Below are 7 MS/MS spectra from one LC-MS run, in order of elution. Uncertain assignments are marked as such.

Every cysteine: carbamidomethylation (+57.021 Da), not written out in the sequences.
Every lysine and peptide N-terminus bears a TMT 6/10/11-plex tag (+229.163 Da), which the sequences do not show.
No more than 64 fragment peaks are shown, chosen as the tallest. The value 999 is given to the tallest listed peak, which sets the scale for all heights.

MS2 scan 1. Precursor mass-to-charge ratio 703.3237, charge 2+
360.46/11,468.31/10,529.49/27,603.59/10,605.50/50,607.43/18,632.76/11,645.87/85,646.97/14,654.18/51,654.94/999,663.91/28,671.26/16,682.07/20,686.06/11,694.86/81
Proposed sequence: HTPEAGGS(+79.97)GQR (confidence 0.60); else HT(+79.97)PEAGGSGQR (confidence 0.30)
Localization is not certain.
Taxon: Mus musculus
Explained peaks (top candidate): none

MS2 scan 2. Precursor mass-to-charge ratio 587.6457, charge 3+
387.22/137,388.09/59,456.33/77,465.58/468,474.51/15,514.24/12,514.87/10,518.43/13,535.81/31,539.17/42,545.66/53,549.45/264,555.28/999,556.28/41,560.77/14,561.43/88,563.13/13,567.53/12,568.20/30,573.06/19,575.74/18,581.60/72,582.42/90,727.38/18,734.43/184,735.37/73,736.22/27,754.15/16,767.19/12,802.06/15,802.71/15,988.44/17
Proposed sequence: KADSS(+79.97)PTCK (confidence 0.75); else KADS(+79.97)SPTCK (confidence 0.10)
Localization is not certain.
Taxon: Mus musculus
Explained peaks (top candidate): precursor-H3PO4+++ at 555.28, b5-H3PO4++ at 465.58, y4 at 734.43, b3++ at 387.22, y4 13C at 735.37, precursor-H2O+++ at 581.60, y8-H3PO4++ at 539.17, y6 at 988.44

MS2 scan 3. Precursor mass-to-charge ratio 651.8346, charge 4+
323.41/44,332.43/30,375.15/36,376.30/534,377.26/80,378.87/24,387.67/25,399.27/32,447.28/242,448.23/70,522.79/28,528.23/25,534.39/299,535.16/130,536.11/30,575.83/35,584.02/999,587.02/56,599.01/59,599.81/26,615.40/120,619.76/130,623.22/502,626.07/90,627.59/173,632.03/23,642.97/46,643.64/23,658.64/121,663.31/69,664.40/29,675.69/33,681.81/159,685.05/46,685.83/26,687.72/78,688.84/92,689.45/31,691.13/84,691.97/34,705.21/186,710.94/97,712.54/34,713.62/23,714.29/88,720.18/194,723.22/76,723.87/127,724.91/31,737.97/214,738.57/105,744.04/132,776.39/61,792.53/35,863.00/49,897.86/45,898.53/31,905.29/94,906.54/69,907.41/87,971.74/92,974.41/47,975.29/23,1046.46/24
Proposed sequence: SLS(+79.97)DPKPLS(+79.97)PTAEESAK (confidence 0.50); else S(+79.97)LSDPKPLS(+79.97)PTAEESAK (confidence 0.45)
Localization is not certain.
Taxon: Mus musculus
Explained peaks (top candidate): b6++ at 584.02, y1 at 376.30, y3 at 534.39, y2 at 447.28, precursor-H3PO4++++ at 627.59, b9-H3PO4++ at 723.87, y11-H2O++ at 710.94, b8++ at 688.84, b13++ at 971.74, b12++ at 907.41, y1 13C at 377.26, y2 13C at 448.23, y4 at 663.31, y5 at 792.53, y4 13C at 664.40

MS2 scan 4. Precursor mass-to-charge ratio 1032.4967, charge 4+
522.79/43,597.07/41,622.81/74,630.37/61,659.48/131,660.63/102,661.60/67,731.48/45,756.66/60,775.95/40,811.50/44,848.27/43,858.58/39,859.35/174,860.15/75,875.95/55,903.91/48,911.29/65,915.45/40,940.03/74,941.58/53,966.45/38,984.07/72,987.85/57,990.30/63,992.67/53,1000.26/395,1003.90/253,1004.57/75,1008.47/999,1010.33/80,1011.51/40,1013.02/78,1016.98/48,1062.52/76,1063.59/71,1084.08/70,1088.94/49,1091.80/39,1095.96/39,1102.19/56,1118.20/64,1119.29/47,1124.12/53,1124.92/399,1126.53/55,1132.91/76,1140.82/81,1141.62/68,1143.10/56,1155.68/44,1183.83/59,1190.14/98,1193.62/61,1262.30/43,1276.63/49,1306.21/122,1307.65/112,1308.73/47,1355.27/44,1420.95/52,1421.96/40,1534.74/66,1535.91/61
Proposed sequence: TSPDTDSEMLIDQS(+79.97)PSDDKGHTEENLSPVSK (confidence 0.50); else TSPDTDSEMLIDQSPSDDKGHTEENLS(+79.97)PVSK (confidence 0.20); else TSPDTDSEMLIDQSPS(+79.97)DDKGHTEENLSPVSK (confidence 0.15); else TSPDTDSEMLIDQSPSDDKGHT(+79.97)EENLSPVSK (confidence 0.05)
Localization is not certain.
Taxon: Mus musculus
Explained peaks (top candidate): precursor-H3PO4++++ at 1008.47, y14++ at 1000.26, y4 at 659.48, y17-H2O++ at 1140.82, b8 at 1062.52, b12 at 1534.74, b4 at 630.37, b12 13C at 1535.91, b9 at 1193.62, b5 at 731.48

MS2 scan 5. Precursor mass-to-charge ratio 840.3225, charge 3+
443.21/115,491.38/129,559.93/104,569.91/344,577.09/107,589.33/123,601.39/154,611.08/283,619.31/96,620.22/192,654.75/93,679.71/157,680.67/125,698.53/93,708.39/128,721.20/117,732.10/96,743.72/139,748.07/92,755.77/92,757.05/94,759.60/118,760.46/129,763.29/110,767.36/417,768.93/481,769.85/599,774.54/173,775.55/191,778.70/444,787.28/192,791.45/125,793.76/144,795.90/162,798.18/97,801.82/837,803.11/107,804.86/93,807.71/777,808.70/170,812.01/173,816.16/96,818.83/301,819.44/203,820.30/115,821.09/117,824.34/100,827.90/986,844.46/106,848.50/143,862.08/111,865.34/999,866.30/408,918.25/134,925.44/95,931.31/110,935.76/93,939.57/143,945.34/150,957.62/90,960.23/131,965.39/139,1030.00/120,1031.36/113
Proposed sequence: SRGAGTFDPGS(+79.97)GEGCT(+79.97)CEER (confidence 0.70); else SRGAGT(+79.97)FDPGSGEGCT(+79.97)CEER (confidence 0.10)
Localization is not certain.
Taxon: Mus musculus
Explained peaks (top candidate): precursor-H3PO4+++ at 807.71, b4 at 601.39, y15++ at 931.31, b9++ at 559.93

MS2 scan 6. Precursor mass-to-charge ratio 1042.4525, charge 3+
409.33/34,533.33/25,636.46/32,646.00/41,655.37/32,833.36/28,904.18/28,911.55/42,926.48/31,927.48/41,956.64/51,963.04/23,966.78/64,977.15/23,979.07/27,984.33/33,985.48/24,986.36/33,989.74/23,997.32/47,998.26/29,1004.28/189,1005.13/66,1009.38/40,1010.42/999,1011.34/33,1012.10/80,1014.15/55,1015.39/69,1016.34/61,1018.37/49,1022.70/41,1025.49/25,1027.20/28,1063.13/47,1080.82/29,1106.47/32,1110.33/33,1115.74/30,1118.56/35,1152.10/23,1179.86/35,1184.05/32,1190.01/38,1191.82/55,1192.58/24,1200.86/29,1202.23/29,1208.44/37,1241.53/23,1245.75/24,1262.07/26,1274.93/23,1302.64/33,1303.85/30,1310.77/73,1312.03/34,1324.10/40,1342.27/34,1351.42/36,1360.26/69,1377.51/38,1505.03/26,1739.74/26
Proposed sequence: SEQSSMSIEFGQES(+79.97)PEHSLAMDFSR (confidence 0.85)
Molecular formula: C125[13C]4H199N33[15N]O50PS2
Bonds covered: 3 of 24
Taxon: Mus musculus
Explained peaks: b9 at 1208.44, y5 at 655.37, y21-H3PO4++ at 1184.05, y8 at 926.48

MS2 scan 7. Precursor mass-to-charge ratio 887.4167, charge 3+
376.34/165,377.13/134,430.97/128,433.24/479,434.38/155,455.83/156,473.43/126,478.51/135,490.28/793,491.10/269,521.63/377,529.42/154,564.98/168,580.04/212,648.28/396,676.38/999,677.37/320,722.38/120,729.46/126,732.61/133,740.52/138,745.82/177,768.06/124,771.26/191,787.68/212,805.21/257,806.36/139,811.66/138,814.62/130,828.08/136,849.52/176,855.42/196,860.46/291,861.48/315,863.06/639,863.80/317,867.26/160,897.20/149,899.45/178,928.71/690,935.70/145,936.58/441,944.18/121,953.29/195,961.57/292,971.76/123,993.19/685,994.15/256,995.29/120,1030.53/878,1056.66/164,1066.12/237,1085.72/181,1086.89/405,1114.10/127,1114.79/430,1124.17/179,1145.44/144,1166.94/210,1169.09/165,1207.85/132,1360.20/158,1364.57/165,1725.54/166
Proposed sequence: S(+79.97)PESLSSPAMEDLAMEWGGK (confidence 0.35); else SPES(+79.97)LSSPAMEDLAMEWGGK (confidence 0.25); else SPESLSS(+79.97)PAMEDLAMEWGGK (confidence 0.20); else SPESLS(+79.97)SPAMEDLAMEWGGK (confidence 0.10)
Localization is not certain.
Taxon: Mus musculus
Explained peaks (top candidate): y4 at 676.38, y3 at 490.28, b15++ at 928.71, b16++ at 993.19, b14++ at 863.06, y2 at 433.24, y6 at 936.58, b18++ at 1114.79, y4 13C at 677.37, y3 13C at 491.10, b12++ at 771.26, b7-H3PO4 at 899.45, y1 at 376.34, y10 at 1364.57, y2 13C at 434.38, b16-H3PO4++ at 944.18

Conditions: This sample is of Mus musculus origin. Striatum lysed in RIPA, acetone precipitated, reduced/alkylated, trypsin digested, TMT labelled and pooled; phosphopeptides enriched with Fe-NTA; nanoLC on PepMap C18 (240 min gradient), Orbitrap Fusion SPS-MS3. Recorded for this sample: material: striatum; treatment: L-DOPA; extract: phosphopeptide enrichment (Fe-NTA). The digesting enzyme was trypsin. For these measurements the instrument was Orbitrap Fusion and fragmentation was done by CID. Fragments were measured at unit resolution, so match them within 0.5 m/z.